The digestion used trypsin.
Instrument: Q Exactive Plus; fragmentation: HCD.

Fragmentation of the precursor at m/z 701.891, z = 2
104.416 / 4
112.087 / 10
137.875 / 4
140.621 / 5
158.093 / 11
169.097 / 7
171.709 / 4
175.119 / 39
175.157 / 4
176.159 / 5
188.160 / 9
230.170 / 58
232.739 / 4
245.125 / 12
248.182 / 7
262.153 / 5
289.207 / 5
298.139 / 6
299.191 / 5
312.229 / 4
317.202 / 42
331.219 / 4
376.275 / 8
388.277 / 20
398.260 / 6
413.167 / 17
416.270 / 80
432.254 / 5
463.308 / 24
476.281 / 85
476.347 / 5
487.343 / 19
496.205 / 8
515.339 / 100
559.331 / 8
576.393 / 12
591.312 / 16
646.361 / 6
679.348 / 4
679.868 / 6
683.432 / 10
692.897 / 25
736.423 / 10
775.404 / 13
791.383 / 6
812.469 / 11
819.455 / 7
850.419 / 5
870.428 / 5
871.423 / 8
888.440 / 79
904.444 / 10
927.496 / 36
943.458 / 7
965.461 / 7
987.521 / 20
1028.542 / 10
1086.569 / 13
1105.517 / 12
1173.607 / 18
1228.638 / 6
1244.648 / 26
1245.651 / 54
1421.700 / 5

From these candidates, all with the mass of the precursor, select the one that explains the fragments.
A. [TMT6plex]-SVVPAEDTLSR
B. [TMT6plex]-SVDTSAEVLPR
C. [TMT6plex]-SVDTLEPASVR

Choice A ([TMT6plex]-SVVPAEDTLSR). Number of matched b and y ions: 15 for A, 6 for B and 7 for C.

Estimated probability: 99%
Explained peaks: 175.119 y1+ | 262.153 y2+ | 476.281 y4+ | 591.312 y5+ | 791.383 y7+ | 888.440 y8+ | 987.521 y9+ | 1086.569 y10+ | 317.202 b1+ | 416.270 b2+ | 515.339 b3+ | 683.432 b5+ | 812.469 b6+ | 927.496 b7+ | 1028.542 b8+ | 158.093 y1-NH3+ | 245.125 y2-NH3+ | 870.428 y8-H2O+ | 871.423 y8-NH3+ | 398.260 b2-H2O+ | 289.207 a1+ | 388.277 a2+ | 487.343 a3+ | 169.097 PA internal | 298.139 PAE internal | 413.167 PAED internal | 112.087 immonium R-NH3 | 230.170 tag ion